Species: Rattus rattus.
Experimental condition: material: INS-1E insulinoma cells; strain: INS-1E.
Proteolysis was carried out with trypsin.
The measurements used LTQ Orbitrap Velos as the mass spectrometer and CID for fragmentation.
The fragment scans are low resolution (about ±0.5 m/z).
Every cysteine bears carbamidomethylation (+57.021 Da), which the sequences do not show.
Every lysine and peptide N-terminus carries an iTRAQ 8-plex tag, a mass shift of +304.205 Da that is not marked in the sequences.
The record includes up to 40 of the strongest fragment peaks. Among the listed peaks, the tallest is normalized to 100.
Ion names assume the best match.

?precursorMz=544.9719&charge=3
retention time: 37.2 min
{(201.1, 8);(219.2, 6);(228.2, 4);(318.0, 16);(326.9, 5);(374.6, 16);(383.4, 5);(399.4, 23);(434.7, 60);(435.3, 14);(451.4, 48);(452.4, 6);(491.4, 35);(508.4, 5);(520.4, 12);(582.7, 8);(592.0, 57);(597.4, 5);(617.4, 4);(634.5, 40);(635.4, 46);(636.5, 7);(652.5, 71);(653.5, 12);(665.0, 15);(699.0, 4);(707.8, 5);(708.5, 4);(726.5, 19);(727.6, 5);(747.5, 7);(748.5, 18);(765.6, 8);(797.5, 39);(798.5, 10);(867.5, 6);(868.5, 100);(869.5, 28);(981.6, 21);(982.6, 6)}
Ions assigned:
y3 2+ 326.9
y4 2+ 383.4
b4 2+ 399.4
b5 2+ 434.7
y1 451.4
y1 isotope 452.4
b6 2+ 491.4
y2-H2O 520.4
b8 2+ 592.0
b2 597.4
y3-H2O 634.5
y3-NH3 635.4
y3-NH3 isotope 636.5
y3 652.5
y3 isotope 653.5
b3-H2O 708.5
b3 726.5
b3 isotope 727.6
y4-H2O 747.5
y4-NH3 748.5
y4 765.6
b4 797.5
b4 isotope 798.5
b5 868.5
b5 isotope 869.5
b6 981.6
b6 isotope 982.6
Peptide call: EYEAALNSK - 99%
Formula: C58[13C]14H117N17[15N]2O23 | Calculated mass: 1631.8980 Da | Precursor error: -2.5 ppm | Backbone bonds with an ion: 6 of 8 | Order taken from the database: E1-Y2, N7-S8